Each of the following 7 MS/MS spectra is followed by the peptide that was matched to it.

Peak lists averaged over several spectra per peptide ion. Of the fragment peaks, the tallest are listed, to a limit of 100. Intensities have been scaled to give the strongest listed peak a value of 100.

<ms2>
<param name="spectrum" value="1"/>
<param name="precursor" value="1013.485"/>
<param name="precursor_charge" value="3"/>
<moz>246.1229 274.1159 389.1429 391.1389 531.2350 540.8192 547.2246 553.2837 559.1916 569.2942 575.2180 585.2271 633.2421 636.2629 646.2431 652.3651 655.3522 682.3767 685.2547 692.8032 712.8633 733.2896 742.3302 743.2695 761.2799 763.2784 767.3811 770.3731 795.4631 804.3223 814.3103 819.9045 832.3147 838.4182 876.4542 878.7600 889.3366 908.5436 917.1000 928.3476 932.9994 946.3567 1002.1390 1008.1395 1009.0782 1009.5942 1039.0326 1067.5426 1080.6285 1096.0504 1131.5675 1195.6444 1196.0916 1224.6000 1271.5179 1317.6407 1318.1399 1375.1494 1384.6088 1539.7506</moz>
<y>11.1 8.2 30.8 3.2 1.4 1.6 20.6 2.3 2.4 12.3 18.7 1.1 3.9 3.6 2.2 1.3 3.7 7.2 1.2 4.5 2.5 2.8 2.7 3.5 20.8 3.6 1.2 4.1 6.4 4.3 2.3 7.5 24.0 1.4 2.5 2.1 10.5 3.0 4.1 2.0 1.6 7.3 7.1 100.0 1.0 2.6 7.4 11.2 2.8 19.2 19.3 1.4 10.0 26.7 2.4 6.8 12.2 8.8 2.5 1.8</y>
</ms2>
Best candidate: C[Carbamidomethyl]LDW[Oxidation]GEAGGPDLIVDDGGDATLLIHEGVK - 99%
Peaks accounted for: y5 = 569.2942 | y6 = 682.3767 | y7 = 795.4631 | y8 = 908.5436 | y9 = 1009.5942 | y10 = 1080.6285 | y10++ = 540.8192 | y11 = 1195.6444 | y13++ = 655.3522 | y14++ = 712.8633 | y15 = 1539.7506 | y15++ = 770.3731 | y16++ = 819.9045 | y17++ = 876.4542 | y18++ = 932.9994 | y20++ = 1039.0326 | y21++ = 1067.5426 | y22++ = 1096.0504 | y23++ = 1131.5675 | y24++ = 1196.0916 | y25++ = 1224.6000 | b2 = 274.1159 | b3 = 389.1429 | a2 = 246.1229

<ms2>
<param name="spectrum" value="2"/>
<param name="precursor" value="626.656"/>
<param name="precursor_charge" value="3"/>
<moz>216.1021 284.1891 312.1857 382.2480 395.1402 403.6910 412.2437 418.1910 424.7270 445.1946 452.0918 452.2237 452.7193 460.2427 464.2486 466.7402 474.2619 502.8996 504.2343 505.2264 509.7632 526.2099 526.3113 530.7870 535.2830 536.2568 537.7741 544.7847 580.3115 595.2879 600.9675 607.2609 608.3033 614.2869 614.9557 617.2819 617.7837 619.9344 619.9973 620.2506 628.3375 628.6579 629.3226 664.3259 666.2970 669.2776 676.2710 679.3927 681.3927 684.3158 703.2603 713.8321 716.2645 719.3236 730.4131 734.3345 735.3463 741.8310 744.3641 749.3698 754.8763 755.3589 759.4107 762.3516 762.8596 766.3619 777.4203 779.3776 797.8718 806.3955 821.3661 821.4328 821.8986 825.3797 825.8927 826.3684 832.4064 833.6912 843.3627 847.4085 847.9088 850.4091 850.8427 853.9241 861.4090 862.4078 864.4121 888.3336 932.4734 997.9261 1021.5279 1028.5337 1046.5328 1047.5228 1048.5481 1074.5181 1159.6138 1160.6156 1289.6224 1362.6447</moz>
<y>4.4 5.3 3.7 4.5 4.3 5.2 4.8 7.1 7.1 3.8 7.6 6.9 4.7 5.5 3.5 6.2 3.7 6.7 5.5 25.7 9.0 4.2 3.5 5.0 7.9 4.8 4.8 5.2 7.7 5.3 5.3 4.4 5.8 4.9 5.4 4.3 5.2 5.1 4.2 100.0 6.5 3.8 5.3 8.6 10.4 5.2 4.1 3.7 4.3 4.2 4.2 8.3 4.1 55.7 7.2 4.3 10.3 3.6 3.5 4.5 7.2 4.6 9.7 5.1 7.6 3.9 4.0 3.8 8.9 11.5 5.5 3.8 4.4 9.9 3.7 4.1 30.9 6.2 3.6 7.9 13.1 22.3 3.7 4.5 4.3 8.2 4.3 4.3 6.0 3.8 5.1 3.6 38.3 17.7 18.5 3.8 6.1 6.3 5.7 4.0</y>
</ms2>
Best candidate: ALVAPHC[Carbamidomethyl]TPVLVDSGEGR - 99%
Peaks accounted for: y4 = 418.1910 | y5 = 505.2264 | y6 = 620.2506 | y7 = 719.3236 | y8 = 832.4064 | y10 = 1028.5337 | y12 = 1289.6224 | y13++ = 713.8321 | y14++ = 762.3516 | y15++ = 797.8718 | y16++ = 847.4085 | b3 = 284.1891 | b7 = 749.3698 | b8 = 850.4091 | b10 = 1046.5328 | b11 = 1159.6138 | b11++ = 580.3115 | internal PHC[Carbamidomethyl] = 395.1402 | y14++ isotope = 762.8596 | y16++ isotope = 847.9088 | b10 isotope = 1047.5228 | b11 isotope = 1160.6156

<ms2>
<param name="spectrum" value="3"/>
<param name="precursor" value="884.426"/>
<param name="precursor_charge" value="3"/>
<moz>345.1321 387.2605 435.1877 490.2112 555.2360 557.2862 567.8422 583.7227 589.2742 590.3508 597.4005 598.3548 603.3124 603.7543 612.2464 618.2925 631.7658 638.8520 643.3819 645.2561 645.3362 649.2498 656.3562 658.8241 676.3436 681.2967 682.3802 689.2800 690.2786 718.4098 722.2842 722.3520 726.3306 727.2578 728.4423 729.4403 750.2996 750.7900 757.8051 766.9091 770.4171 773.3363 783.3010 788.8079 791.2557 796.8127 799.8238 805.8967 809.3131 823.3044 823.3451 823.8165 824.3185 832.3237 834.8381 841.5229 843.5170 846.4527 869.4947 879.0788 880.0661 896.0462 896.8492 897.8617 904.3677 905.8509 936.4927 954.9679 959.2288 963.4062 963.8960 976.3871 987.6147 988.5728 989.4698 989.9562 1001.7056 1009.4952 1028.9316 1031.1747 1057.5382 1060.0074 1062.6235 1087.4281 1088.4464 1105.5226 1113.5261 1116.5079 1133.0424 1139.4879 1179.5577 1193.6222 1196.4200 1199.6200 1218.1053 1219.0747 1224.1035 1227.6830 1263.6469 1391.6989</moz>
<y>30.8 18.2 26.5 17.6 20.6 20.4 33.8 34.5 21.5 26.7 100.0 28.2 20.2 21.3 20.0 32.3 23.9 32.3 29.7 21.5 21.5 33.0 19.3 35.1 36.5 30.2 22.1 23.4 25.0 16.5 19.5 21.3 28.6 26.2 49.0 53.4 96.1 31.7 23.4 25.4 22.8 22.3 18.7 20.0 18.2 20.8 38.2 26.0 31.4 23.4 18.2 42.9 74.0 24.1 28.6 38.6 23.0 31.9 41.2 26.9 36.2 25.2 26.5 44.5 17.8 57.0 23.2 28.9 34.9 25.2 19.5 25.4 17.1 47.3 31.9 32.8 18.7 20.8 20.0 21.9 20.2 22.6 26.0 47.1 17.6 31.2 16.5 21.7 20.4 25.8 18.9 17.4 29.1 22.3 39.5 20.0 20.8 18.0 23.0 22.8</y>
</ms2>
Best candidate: DAHAFPFDDAMASDTAFLMPIVLR - 90%
Peaks accounted for: y3 = 387.2605 | y5 = 597.4005 | y6 = 728.4423 | y7 = 841.5229 | y8 = 988.5728 | b10 = 1087.4281 | b12++ = 645.2561 | b15++ = 796.8127 | b16++ = 832.3237 | b17++ = 905.8509 | y22-H2O++ = 1224.1035 | b16-H2O++ = 823.3451 | b17-H2O++ = 896.8492 | b10 isotope = 1088.4464

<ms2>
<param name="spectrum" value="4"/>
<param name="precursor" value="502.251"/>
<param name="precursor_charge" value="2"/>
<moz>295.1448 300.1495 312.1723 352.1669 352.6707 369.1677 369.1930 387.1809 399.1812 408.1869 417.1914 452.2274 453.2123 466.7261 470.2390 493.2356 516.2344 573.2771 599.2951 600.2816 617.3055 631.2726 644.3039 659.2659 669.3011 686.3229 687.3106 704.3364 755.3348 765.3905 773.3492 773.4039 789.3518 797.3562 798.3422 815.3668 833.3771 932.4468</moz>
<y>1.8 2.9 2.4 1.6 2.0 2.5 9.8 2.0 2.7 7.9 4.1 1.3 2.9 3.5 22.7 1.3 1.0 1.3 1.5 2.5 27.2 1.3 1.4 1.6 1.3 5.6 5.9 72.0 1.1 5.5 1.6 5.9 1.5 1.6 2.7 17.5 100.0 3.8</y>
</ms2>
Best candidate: AVESFTGHR - 99%
Peaks accounted for: y2 = 312.1723 | y3 = 369.1930 | y4 = 470.2390 | y5 = 617.3055 | y6 = 704.3364 | y6++ = 352.6707 | y7 = 833.3771 | y7++ = 417.1914 | y8 = 932.4468 | y8++ = 466.7261 | b3 = 300.1495 | b4 = 387.1809 | y2-NH3 = 295.1448 | y3-NH3 = 352.1669 | y4-H2O = 452.2274 | y4-NH3 = 453.2123 | y5-H2O = 599.2951 | y5-NH3 = 600.2816 | y6-H2O = 686.3229 | y6-NH3 = 687.3106 | y7-H2O = 815.3668 | y7-H2O++ = 408.1869 | b4-H2O = 369.1677 | b5-H2O = 516.2344 | precursor-H2O++ = 493.2356

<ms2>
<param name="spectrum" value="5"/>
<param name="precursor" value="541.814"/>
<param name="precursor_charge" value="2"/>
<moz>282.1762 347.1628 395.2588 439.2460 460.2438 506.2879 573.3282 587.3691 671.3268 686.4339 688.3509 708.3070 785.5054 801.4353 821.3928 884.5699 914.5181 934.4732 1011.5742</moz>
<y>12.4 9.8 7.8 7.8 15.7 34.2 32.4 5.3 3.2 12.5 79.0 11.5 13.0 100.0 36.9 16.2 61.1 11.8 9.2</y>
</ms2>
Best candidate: APLLDLLGDR - 99%
Peaks accounted for: y3 = 347.1628 | y4 = 460.2438 | y5 = 573.3282 | y6 = 688.3509 | y7 = 801.4353 | y8 = 914.5181 | y9 = 1011.5742 | y9++ = 506.2879 | b3 = 282.1762 | b4 = 395.2588 | y6-NH3 = 671.3268 | internal PLLD = 439.2460

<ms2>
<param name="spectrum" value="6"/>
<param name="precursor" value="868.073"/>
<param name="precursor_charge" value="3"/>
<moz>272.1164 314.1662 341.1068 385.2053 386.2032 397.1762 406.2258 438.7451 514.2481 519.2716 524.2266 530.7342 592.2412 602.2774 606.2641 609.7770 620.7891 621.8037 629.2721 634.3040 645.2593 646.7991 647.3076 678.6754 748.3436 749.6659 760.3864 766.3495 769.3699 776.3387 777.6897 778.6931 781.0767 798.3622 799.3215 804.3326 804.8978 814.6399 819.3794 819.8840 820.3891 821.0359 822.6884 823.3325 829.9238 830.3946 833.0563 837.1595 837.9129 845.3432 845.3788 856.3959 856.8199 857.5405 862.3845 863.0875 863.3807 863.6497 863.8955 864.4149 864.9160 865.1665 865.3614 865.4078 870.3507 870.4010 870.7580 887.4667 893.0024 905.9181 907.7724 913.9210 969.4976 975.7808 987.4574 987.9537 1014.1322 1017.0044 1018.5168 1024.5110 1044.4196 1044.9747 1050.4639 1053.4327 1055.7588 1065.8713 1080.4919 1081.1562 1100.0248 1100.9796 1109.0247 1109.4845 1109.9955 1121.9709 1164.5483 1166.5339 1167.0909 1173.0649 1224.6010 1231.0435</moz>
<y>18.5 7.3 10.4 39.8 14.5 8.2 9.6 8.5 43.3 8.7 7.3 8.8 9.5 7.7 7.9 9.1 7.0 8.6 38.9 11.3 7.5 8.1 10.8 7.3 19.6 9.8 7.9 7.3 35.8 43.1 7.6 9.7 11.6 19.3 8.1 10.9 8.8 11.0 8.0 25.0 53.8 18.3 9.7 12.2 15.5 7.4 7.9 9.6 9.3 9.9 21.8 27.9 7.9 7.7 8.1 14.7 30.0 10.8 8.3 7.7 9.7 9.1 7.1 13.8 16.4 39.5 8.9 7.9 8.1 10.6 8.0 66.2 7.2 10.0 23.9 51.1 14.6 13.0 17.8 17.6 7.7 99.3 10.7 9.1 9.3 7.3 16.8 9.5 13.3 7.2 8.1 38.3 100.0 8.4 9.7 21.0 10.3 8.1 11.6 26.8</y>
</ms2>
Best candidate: AAELEDFSTTPTFSDDLKDEVGSK - 90%
Peaks accounted for: y5 = 519.2716 | y6 = 634.3040 | y14++ = 769.3699 | y15++ = 819.8840 | y16++ = 870.4010 | y17++ = 913.9210 | y18++ = 987.4574 | y19++ = 1044.9747 | y20++ = 1109.4845 | y21+++ = 777.6897 | b3 = 272.1164 | b4 = 385.2053 | b5 = 514.2481 | b6 = 629.2721 | b7 = 776.3387 | b8 = 863.3807 | y14-H2O++ = 760.3864 | y20-NH3++ = 1100.9796 | b8-H2O = 845.3788 | a7 = 748.3436 | precursor-NH3+++ = 862.3845 | internal AEL = 314.1662 | b4 isotope = 386.2032 | y18++ isotope = 987.9537 | y20++ isotope = 1109.9955

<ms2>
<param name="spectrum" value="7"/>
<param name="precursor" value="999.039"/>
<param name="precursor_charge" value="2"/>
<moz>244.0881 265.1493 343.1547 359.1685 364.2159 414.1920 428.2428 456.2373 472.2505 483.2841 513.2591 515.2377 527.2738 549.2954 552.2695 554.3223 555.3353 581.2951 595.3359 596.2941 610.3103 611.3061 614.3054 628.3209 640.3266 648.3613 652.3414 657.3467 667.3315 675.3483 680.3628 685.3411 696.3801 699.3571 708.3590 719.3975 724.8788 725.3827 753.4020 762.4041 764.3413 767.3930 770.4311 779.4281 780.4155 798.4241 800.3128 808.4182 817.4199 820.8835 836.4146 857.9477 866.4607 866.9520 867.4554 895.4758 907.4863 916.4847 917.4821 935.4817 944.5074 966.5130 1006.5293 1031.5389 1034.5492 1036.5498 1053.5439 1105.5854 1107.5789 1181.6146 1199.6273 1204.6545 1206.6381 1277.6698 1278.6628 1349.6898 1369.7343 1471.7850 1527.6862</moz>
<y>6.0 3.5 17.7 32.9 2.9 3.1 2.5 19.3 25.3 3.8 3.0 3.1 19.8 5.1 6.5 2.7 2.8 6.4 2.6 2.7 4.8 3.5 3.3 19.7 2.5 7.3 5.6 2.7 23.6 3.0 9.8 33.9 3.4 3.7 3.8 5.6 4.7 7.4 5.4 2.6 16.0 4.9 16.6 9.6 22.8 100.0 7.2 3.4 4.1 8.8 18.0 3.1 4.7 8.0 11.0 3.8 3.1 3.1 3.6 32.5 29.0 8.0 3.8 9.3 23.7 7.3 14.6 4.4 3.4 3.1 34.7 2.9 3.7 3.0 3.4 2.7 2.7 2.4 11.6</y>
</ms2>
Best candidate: DQVIATGLPASPGAAVGQVVF - 99%
Peaks accounted for: y2 = 265.1493 | y3 = 364.2159 | y5 = 549.2954 | y6 = 648.3613 | y7 = 719.3975 | y10 = 944.5074 | y11 = 1031.5389 | y13 = 1199.6273 | y15 = 1369.7343 | b2 = 244.0881 | b3 = 343.1547 | b4 = 456.2373 | b5 = 527.2738 | b6 = 628.3209 | b7 = 685.3411 | b8 = 798.4241 | b9 = 895.4758 | b10 = 966.5130 | b11 = 1053.5439 | b14 = 1278.6628 | b15 = 1349.6898 | y13-H2O = 1181.6146 | b6-H2O = 610.3103 | b7-H2O = 667.3315 | b8-H2O = 780.4155 | a4 = 428.2428 | a7 = 657.3467 | a8 = 770.4311 | b6-H2O isotope = 611.3061

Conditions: Biological source: Zea mays. Note that fragmentation was by CID.